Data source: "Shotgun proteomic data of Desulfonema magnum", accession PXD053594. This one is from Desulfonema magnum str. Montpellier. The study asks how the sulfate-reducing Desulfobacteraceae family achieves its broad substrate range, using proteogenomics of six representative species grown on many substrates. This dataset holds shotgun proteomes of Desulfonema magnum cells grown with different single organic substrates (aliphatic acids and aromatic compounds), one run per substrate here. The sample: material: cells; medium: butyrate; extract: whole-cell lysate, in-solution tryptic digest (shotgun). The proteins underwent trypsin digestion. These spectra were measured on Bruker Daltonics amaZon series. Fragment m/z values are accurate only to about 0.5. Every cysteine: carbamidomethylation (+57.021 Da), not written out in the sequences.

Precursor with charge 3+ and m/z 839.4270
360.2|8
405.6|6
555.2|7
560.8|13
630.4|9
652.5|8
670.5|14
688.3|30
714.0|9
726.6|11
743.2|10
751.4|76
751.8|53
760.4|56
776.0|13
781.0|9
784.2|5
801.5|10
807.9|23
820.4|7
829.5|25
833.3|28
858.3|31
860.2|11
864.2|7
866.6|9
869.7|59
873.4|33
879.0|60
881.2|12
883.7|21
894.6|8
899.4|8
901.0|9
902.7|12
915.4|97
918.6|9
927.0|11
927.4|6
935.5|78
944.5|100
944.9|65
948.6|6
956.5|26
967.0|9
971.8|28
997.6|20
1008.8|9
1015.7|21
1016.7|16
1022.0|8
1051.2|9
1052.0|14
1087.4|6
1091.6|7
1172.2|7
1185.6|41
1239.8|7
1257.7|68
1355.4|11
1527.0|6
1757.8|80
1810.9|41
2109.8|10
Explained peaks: 360.2 y3, 760.4 y7, 751.4 y14 2+, 807.9 y15 2+, 858.3 y16 2+, 915.4 y17 2+, 971.8 y18 2+, 688.3 b7, 801.5 b8, 902.7 b9, 1015.7 b10, 1527.0 b15, 829.5 b16 2+, 879.0 b17 2+, 944.5 b18 2+, 1022.0 b20 2+, 1185.6 b23 2+, 670.5 b7-H2O, 997.6 b10-H2O, 820.4 b16-H2O 2+, 935.5 b18-H2O 2+, 1016.7 b10 iso1
First choice: TTDVTGILTLPEGVEMVMPGDNVK 0.90
Modified residues: none
Elemental formula: C108H182N26O38S2
Calculated mass: 2515.2550 Da
Error: +1.7 ppm
Backbone bonds with an ion: 12 of 23
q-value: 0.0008
Source protein: Elongation factor Tu (tuf, A0A975BGK9)
Precursor neutral mass: 2515.259 Da
Residues the ladder does not order: T1-G6, P11-E15, P19-G20, N22-V23